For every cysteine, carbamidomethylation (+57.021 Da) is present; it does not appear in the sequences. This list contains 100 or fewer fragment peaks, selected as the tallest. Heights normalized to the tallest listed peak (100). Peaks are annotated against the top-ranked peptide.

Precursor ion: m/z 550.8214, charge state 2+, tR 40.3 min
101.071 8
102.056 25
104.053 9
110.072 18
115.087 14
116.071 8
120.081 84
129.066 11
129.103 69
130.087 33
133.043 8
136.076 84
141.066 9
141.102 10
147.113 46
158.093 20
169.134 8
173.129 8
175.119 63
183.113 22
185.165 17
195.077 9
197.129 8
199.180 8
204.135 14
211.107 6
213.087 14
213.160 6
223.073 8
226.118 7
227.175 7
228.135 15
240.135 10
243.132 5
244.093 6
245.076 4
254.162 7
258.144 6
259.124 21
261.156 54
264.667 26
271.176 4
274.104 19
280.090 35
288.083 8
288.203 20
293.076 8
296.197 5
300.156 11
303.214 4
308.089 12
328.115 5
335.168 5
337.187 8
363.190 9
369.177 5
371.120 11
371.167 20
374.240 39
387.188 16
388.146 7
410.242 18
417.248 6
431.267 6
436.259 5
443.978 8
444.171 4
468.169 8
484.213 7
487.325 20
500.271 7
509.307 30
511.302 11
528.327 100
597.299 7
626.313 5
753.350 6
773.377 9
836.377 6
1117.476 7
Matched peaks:
| m/z | ion |
|---|---|
| 129.103 | y1-H2O |
| 261.156 | y3 |
| 147.113 | y1 |
| 374.240 | y4 |
| 130.087 | y1-NH3 |
| 102.056 | immonium E |
| 487.325 | y5 |
| 228.135 | b2 |
| 204.135 | y2 |
| 211.107 | b2-NH3 |
Assignment: INSGEILIGGK [0.99]
Molecular formula: C48H85N13O16 | Theoretical neutral mass: 1099.6237 Da | Error: +4.1 ppm | Matched intensity: 24% | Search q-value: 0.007 | Protein: ABC transporter ATP-binding protein (HMPREF9195_01835, A0AA87NKT4) | Residues: 387-397 | Observed mass: 1099.628 Da | Stretches of unproven order: I1-N2, S3-I6

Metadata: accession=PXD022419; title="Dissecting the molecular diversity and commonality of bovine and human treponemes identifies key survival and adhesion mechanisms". Sample conditions: material: cell pellet. The protein sample was treated with trypsin for digestion. Instrument | Q Exactive.